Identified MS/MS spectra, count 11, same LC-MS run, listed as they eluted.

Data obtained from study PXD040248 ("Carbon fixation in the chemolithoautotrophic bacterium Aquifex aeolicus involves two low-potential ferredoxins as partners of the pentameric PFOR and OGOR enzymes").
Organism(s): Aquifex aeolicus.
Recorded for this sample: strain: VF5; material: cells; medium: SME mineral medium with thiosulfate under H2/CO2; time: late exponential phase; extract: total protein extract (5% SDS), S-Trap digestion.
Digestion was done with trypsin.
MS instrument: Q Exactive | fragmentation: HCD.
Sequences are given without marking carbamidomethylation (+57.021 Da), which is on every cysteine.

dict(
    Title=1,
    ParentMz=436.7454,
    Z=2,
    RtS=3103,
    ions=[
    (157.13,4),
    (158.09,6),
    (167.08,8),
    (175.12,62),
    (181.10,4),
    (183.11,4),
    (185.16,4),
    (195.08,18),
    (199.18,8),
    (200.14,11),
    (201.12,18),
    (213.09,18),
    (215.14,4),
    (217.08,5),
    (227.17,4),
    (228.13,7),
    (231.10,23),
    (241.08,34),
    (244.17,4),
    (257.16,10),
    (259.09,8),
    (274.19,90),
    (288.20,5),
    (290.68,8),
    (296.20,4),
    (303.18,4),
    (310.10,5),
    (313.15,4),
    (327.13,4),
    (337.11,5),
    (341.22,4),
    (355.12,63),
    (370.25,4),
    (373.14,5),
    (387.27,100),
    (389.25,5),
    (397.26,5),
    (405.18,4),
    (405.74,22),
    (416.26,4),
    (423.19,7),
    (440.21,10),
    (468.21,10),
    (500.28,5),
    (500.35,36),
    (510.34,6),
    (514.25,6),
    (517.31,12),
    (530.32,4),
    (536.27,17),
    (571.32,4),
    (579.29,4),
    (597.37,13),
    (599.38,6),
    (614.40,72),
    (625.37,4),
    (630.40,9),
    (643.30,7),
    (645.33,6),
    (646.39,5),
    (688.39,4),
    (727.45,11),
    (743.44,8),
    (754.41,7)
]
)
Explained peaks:
387.27 → y3+
274.19 → y2+
614.40 → y5+
355.12 → b3-H2O+
175.12 → y1+
500.35 → y4+
241.08 → b2-H2O+
231.10 → a2+
597.37 → y5-NH3+
200.14 → int NL-CO
468.21 → b4-H2O+
257.16 → y2-NH3+
743.44 → y6+
259.09 → b2+
199.18 → int LI-CO
228.13 → int NL
158.09 → y1-NH3+
373.14 → b3+
341.22 → int NLI
227.17 → int LI
370.25 → y3-NH3+
Shortlist: {"EENLIVR": "almost certain, 99%"}
Probable second peptide in the scan: M(+15.99)PLQTLR/2 at m/z 437.74, with y2+ 288.20, y3+ 389.25, y4+ 517.31, y5+ 630.40, y6+ 727.45

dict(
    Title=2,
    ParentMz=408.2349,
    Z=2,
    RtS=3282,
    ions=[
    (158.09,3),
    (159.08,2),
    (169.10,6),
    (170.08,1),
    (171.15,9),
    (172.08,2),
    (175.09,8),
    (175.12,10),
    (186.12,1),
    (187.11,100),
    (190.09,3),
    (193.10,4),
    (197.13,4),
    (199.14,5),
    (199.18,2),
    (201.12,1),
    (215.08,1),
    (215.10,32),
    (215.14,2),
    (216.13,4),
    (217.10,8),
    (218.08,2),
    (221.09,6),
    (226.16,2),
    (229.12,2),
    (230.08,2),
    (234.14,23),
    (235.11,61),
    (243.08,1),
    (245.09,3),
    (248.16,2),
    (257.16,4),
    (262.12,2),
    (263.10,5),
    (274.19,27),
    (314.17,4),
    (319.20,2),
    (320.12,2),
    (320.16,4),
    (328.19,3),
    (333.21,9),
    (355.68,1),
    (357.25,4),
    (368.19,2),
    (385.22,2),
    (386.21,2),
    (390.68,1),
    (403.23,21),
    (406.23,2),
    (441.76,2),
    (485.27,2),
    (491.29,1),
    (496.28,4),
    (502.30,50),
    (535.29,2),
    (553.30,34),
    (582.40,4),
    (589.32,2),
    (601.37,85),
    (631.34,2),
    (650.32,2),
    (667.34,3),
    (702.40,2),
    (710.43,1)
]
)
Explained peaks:
187.11 → a2+
601.37 → y5+
502.30 → y4+
215.10 → b2+
274.19 → y2+
403.23 → y3+
175.12 → y1+
171.15 → int VV-CO
199.14 → int VV
314.17 → b3+
257.16 → y2-NH3+
328.19 → int VVE
158.09 → y1-NH3+
229.12 → int VE
386.21 → y3-NH3+
485.27 → y4-NH3+
385.22 → y3-H2O+
201.12 → int VE-CO
Shortlist: {"DVVVEVR": "almost certain, 99%"}
Probable second peptide in the scan: DFGYVSK/2 at m/z 408.20, with y2+ 234.14, b2+ 263.10, b3+ 320.12, y3+ 333.21, y4+ 496.28, y5+ 553.30

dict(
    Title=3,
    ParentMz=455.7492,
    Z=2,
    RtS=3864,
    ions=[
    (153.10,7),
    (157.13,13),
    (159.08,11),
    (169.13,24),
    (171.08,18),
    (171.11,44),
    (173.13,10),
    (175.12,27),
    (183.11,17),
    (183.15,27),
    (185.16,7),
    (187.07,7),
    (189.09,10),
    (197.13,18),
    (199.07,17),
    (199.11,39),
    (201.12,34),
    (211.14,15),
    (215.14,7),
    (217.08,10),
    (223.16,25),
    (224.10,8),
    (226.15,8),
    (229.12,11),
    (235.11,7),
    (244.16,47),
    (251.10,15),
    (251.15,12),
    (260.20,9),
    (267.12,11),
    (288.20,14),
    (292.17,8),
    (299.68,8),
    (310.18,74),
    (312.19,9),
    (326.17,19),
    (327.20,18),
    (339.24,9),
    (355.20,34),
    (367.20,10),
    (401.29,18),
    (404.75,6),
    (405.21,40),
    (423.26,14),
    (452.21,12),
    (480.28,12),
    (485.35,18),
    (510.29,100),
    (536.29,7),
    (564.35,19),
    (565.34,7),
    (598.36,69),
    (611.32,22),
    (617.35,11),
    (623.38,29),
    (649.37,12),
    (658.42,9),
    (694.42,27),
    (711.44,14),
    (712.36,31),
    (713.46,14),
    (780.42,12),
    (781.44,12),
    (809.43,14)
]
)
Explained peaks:
510.29 → y4+
310.18 → y2+
623.38 → y5+
694.42 → y6+
199.07 → b2-H2O+
423.26 → y3+
217.08 → b2+
189.09 → a2+
312.19 → y5++
292.17 → y2-H2O+
Shortlist: {"ESALSIYK": "almost certain, 99%"}

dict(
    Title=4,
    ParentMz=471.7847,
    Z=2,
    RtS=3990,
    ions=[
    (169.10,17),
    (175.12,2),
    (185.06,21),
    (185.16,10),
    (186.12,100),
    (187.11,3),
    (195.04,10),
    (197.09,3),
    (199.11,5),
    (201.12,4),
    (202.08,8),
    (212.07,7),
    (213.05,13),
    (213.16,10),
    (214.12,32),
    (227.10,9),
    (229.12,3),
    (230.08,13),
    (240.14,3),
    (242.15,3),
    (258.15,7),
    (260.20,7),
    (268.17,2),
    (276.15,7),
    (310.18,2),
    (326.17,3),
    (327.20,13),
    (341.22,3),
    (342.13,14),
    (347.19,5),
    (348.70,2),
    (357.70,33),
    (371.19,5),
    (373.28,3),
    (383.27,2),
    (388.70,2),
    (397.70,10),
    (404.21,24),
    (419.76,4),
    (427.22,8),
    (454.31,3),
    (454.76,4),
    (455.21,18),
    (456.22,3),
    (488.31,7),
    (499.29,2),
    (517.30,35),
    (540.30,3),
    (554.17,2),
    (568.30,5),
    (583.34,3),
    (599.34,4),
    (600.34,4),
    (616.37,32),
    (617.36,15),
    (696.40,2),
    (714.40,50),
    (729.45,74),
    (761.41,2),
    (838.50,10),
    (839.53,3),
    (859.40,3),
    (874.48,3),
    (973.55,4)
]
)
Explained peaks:
186.12 → a2+
729.45 → y7+
517.30 → y5+
616.37 → y6+
214.12 → b2+
404.21 → y4+
327.20 → b3+
213.16 → int VL
185.16 → int VL-CO
276.15 → y2+
258.15 → y2-H2O+
371.19 → int IGAE
347.19 → y3+
599.34 → y6-NH3+
197.09 → b2-NH3+
242.15 → int IGA
310.18 → b3-NH3+
383.27 → int LVIG
499.29 → y5-H2O+
Shortlist: {"NVLVIGAEK": "almost certain, 99%"}

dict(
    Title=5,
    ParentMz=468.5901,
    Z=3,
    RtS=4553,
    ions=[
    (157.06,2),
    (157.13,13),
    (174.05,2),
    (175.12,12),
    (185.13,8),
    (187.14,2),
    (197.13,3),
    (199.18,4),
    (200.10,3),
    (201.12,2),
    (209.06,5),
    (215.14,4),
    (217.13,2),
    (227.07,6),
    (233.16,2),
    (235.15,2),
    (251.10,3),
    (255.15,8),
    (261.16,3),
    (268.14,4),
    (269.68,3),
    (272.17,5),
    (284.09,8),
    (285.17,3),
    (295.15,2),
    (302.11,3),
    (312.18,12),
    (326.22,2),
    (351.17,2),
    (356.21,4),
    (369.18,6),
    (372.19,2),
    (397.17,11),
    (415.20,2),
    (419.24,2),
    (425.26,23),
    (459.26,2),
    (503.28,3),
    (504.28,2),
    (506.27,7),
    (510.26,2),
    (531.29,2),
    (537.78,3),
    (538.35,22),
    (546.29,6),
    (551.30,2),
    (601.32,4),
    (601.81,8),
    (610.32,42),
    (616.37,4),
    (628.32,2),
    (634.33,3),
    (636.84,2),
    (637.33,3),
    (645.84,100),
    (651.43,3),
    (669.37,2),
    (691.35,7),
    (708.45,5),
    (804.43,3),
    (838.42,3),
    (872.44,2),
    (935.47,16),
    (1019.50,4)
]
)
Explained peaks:
645.84 → y12++
610.32 → y11++
935.47 → y9+
157.13 → a2+
175.12 → y1+
255.15 → y2-NH3+
185.13 → b2+
601.81 → y11-NH3++
691.35 → y7+
506.27 → y4+
546.29 → y10++
272.17 → y2+
601.32 → y11-H2O++
356.21 → int AQR
838.42 → y8+
285.17 → int QR
537.78 → y10-NH3++
200.10 → int AQ
634.33 → y6+
235.15 → b4++
419.24 → y3+
636.84 → y12-H2O++
Shortlist: {"IAQRPFGGASFPR": "almost certain, 99%"}

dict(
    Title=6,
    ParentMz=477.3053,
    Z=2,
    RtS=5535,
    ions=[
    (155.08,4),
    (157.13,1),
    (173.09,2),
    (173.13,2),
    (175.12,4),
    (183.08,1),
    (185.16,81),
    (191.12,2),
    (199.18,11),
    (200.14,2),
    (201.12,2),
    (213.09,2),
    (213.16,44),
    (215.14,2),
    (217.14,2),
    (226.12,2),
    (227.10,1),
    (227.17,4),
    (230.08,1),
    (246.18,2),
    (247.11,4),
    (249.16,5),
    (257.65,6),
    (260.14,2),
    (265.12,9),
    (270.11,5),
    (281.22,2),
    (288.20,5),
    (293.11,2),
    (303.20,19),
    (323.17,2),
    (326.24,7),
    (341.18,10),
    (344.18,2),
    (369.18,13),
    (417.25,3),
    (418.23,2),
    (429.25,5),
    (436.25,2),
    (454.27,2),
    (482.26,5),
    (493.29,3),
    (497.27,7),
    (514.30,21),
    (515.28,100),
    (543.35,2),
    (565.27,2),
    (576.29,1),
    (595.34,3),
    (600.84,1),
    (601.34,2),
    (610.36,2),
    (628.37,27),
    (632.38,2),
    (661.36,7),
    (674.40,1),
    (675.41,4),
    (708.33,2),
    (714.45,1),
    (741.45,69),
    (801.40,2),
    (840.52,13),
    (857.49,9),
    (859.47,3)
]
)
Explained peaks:
515.28 → y5+
185.16 → a2+
741.45 → y7+
213.16 → b2+
628.37 → y6+
303.20 → y3+
369.18 → int PDGV
840.52 → y8+
199.18 → int II-CO
497.27 → y5-H2O+
326.24 → b3+
270.11 → int PDG
227.17 → int II
418.23 → y4+
246.18 → y2+
213.09 → int PD
610.36 → y6-H2O+
Shortlist: {"IVIIPDGVK": "almost certain, 99%"}

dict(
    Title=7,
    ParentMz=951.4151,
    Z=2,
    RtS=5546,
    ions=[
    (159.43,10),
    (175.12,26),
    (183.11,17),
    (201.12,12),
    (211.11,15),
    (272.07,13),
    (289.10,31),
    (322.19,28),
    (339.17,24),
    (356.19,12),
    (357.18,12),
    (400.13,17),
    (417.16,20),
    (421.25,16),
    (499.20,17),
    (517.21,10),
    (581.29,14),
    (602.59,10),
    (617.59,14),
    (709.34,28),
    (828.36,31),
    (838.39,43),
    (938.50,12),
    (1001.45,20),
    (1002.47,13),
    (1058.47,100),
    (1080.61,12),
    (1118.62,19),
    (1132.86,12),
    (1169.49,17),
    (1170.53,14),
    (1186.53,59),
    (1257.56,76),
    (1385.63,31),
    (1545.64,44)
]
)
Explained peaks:
1058.47 → y8+
1257.56 → y10+
1186.53 → y9+
1545.64 → y12+
838.39 → y6+
1385.63 → y11+
289.10 → int QC
828.36 → y13-H2O++
709.34 → y5+
322.19 → y2+
175.12 → y1+
339.17 → b3-H2O+
1001.45 → y7+
1169.49 → y9-NH3+
499.20 → b4-H2O+
421.25 → y3+
211.11 → b2-H2O+
581.29 → y4+
357.18 → b3+
201.12 → a2+
517.21 → b4+
Shortlist: {"EVQCQAQGYEQCVFR": "almost certain, 99%"}

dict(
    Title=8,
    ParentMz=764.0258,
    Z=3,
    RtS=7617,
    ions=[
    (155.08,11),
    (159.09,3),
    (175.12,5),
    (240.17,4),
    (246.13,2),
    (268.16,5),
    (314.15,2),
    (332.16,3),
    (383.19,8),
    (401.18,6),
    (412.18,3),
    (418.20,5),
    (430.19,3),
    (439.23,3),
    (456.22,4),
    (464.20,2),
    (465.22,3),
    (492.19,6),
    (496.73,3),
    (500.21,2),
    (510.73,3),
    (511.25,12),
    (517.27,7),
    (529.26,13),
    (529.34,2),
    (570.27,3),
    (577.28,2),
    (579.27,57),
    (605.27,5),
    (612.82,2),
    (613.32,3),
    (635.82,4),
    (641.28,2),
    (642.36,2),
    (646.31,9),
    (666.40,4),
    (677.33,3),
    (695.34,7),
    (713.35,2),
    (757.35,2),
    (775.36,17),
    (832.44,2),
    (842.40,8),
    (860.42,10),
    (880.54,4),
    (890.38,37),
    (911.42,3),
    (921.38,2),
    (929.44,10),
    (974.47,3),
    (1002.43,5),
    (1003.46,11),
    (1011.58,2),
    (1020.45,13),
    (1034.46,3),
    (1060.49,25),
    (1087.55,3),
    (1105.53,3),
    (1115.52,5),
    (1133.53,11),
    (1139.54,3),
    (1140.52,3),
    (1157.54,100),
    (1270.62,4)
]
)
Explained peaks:
1157.54 → y10+
579.27 → y10++
890.38 → y7+
1060.49 → y9+
775.36 → y6+
1020.45 → b9+
529.26 → b5+
511.25 → b5-H2O+
1133.53 → b10+
1003.46 → y8+
155.08 → int PG
860.42 → b8+
646.31 → y5+
842.40 → b8-H2O+
383.19 → int PGID
695.34 → b7-H2O+
517.27 → y4+
401.18 → y3-NH3+
492.19 → int PSFC
605.27 → int PSFCL
1002.43 → b9-H2O+
175.12 → y1+
1115.52 → b10-H2O+
268.16 → int LPG
418.20 → y3+
1270.62 → y11+
635.82 → y11++
1140.52 → y10-NH3+
430.19 → b4+
1105.53 → a10+
510.73 → b9++
332.16 → int PSF
412.18 → b4-H2O+
1139.54 → y10-H2O+
570.27 → y10-H2O++
757.35 → y6-H2O+
641.28 → int PGIDEE
314.15 → int PSF-H2O
713.35 → b7+
Shortlist: {"EGDKVPSFCLPGIDEEVNER": "almost certain, 99%"}

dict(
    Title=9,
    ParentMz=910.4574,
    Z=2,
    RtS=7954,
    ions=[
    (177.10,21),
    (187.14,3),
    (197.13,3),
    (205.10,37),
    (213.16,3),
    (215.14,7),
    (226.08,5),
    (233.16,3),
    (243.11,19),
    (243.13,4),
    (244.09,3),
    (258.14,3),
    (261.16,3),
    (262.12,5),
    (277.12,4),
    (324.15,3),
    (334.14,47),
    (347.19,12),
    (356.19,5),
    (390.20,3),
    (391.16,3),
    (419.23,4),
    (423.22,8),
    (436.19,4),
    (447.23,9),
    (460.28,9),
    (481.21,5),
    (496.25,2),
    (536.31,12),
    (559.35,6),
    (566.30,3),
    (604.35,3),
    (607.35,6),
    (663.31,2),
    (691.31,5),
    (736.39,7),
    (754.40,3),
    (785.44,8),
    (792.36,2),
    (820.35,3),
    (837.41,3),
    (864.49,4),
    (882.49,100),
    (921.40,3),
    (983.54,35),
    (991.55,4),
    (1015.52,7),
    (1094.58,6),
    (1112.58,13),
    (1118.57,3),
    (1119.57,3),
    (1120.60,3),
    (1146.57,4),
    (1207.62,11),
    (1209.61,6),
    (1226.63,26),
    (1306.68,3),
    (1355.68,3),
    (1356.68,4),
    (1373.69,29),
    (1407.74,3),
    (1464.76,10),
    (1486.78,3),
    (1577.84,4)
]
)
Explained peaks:
882.49 → y8+
334.14 → b3+
205.10 → b2+
983.54 → y9+
1373.69 → y12+
1226.63 → y11+
177.10 → a2+
1112.58 → y10+
536.31 → int PPEVI
347.19 → y3+
447.23 → b4+
460.28 → y4+
785.44 → y7+
423.22 → int PPEV
215.14 → int EI-CO
1094.58 → y10-H2O+
559.35 → y5+
607.35 → int PPEVIA
1209.61 → y11-NH3+
226.08 → int NE-H2O
262.12 → int FN
691.31 → b6-NH3+
243.13 → int EI
277.12 → int FE
419.23 → a4+
1356.68 → y12-NH3+
864.49 → y8-H2O+
1486.78 → y13+
820.35 → b7-NH3+
244.09 → int NE
258.14 → y2-H2O+
391.16 → int FNE
921.40 → b8-NH3+
390.20 → int FEI
261.16 → int IF
233.16 → int IF-CO
1355.68 → y12-H2O+
324.15 → int PPE
213.16 → int VI
Shortlist: {"GFEIFNETPPEVIAEK": "almost certain, 99%"}

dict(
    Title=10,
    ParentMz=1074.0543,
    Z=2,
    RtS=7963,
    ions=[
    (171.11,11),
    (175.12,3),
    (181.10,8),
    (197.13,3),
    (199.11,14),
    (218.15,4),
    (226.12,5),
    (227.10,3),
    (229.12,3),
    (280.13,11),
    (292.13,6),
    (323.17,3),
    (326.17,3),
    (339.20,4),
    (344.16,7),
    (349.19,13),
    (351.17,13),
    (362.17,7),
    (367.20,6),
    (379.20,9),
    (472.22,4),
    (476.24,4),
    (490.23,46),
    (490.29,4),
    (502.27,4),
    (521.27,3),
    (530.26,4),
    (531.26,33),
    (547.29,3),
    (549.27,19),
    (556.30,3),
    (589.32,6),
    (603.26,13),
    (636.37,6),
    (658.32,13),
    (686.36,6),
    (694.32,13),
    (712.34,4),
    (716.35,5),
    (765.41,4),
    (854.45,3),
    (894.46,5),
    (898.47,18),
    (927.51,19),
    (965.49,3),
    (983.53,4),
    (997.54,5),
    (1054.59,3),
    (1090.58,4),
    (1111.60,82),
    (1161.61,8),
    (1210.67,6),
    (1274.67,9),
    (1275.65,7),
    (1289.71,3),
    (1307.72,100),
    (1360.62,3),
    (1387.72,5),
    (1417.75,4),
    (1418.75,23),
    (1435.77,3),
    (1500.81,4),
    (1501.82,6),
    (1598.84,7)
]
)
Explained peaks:
1307.72 → y12+
1111.60 → y10+
490.23 → int PTYQ
531.26 → b6-H2O+
1418.75 → y13-NH3+
927.51 → y8+
549.27 → b6+
199.11 → int PT
658.32 → int PAPTYQ
694.32 → b7-H2O+
351.17 → b4+
171.11 → int PT-CO
280.13 → b3+
181.10 → int PT-H2O
362.17 → int PTY
1598.84 → y14+
344.16 → int PTY-H2O
686.36 → int PTYQPV
589.32 → y5+
367.20 → int PAPT
636.37 → int PSPQIL
292.13 → int YQ
1210.67 → y11+
226.12 → int QP
530.26 → int PAPTY
1417.75 → y13-H2O+
476.24 → y4+
712.34 → b7+
218.15 → y2+
339.20 → int PQI
521.27 → a6+
323.17 → a4+
1289.71 → y12-H2O+
1435.77 → y13+
547.29 → y10-H2O++
556.30 → y10++
197.13 → int PV
Shortlist: {"(-17.03)-QAPAPTYQPVPSPQILEEAK": "almost certain, 99%"}

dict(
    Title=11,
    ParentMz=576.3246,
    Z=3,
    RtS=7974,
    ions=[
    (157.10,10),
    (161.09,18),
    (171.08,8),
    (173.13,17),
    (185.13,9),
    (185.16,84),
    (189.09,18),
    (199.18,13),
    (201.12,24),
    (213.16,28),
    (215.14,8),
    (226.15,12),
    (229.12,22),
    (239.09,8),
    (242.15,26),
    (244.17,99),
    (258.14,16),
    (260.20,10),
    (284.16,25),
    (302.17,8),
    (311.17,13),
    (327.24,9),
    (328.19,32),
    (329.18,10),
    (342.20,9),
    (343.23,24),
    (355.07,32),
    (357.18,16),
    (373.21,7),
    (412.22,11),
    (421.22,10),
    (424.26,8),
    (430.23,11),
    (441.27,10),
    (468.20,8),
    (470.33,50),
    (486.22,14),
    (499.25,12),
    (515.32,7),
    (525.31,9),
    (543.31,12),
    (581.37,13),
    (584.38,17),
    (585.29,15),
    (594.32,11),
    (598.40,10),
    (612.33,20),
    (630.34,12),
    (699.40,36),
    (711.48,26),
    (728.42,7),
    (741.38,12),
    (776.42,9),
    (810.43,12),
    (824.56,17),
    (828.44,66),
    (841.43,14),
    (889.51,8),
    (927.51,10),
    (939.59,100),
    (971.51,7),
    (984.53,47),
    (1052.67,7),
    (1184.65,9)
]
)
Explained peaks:
244.17 → y2+
828.44 → y7+
984.53 → y9+
699.40 → y6+
242.15 → int LAG
284.16 → b3-H2O+
343.23 → y3+
612.33 → b7-H2O+
161.09 → a2+
189.09 → b2+
584.38 → y5+
258.14 → int GIS
357.18 → int DLQ
486.22 → int EDLQ
630.34 → b7+
226.15 → y2-H2O+
543.31 → b6+
810.43 → y7-H2O+
430.23 → b5+
412.22 → b5-H2O+
329.18 → int AGIS
927.51 → y8+
1184.65 → y11+
525.31 → b6-H2O+
171.08 → b2-H2O+
302.17 → b3+
515.32 → a6+
373.21 → b4+
Shortlist: {"STLAGISIGVEDLQVPK": "almost certain, 99%"}
Probable second peptide in the scan: VIDLLQPIIK/2 at m/z 576.37, with b2+ 213.16, y2+ 260.20, b3+ 328.19, b4+ 441.27, y4+ 470.33, y5+ 598.40, y6+ 711.48, y7+ 824.56, y8+ 939.59, y9+ 1052.67